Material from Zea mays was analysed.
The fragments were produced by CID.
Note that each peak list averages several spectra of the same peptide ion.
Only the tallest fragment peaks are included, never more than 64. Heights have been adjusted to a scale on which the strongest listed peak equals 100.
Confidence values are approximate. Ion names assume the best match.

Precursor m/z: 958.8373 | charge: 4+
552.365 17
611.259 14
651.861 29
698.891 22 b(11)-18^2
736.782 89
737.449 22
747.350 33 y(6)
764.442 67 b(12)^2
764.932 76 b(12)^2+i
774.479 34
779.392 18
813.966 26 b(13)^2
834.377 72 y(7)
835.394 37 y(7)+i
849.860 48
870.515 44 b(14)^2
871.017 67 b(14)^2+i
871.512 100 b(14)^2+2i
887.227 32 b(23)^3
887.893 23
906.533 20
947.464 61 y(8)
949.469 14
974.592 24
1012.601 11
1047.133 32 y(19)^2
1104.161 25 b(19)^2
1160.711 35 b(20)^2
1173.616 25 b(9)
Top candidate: KMWLQNMKIKLIVLGIIIALILIIILSVC[Carbamidomethyl]HGFK
Confidence: 90%
Other candidates: none
Elemental formula: C184H315N43O38S3 | Theoretical neutral mass: 3831.3200 Da | Explained intensity: 68% | Bonds covered: 10 of 32 | Order not shown by the fragments: K1-I9, K10-I12, G15-A19, V28-K33